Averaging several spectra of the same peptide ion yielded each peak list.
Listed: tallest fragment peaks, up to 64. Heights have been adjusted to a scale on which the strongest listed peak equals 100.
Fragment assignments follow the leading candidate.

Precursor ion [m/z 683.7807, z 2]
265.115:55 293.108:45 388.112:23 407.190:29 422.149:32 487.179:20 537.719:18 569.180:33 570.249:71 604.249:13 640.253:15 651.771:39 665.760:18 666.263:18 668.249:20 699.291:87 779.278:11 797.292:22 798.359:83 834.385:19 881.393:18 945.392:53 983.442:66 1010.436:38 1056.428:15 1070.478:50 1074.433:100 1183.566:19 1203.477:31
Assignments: 265.115: a2 | 293.108: b2 | 407.190: y3 | 422.149: b3 | 537.719: y8++ | 569.180: b4 | 570.249: y4 | 604.249: b5-CH4SO | 640.253: a5 | 651.771: parent-CH4SO++ | 668.249: b5 | 699.291: y5 | 779.278: b6-H2O | 797.292: b6 | 798.359: y6 | 881.393: y7-CH4SO | 945.392: y7 | 1010.436: y8-CH4SO | 1056.428: y8-H2O | 1074.433: y8 | 1203.477: y9
First choice: YEEM[Oxidation]VEYMEK (99%)
PTMs: oxidation on M4 | Matched intensity: 78% | Residues the ladder does not order: M8-K10

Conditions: The origin of the sample is Zea mays. Fragmentation was carried out by CID.